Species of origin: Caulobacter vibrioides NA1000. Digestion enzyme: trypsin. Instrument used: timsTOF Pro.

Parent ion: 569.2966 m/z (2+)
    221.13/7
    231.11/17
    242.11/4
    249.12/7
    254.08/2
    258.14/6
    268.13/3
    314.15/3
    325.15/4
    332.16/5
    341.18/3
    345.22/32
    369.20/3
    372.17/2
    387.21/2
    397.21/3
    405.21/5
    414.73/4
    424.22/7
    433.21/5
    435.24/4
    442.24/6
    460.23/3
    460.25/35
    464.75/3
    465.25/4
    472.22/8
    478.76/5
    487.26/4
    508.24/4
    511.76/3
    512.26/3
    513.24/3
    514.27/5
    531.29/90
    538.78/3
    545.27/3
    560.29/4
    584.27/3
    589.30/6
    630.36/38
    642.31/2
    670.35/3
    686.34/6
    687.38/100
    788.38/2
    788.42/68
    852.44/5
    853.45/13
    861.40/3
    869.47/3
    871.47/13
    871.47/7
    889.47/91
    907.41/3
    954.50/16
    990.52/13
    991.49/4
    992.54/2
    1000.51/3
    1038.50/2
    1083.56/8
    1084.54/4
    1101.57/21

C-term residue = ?
Arginine (R).

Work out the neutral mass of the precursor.
1136.579 Da, found by subtracting 1.00728 from the m/z and multiplying the difference by 2.

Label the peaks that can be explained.
687.38 y7
889.47 y9
531.29 y5
788.42 y8
630.36 y6
460.25 y4
345.22 y3
231.11 b2-H2O
871.47 y9-H2O
990.52 y10
249.12 b2
221.13 a2
589.30 b6-H2O
258.14 int TGV
442.24 y4-H2O
433.21 b4-H2O
332.16 b3-H2O
560.29 parent-H2O 2+
508.24 b5
670.35 y7-NH3

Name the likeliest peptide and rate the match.
FTTTGVAN[+0.9840]GIR (0.99)

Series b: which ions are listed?
b2 and b5.

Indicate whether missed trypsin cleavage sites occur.
Missed cleavages: none.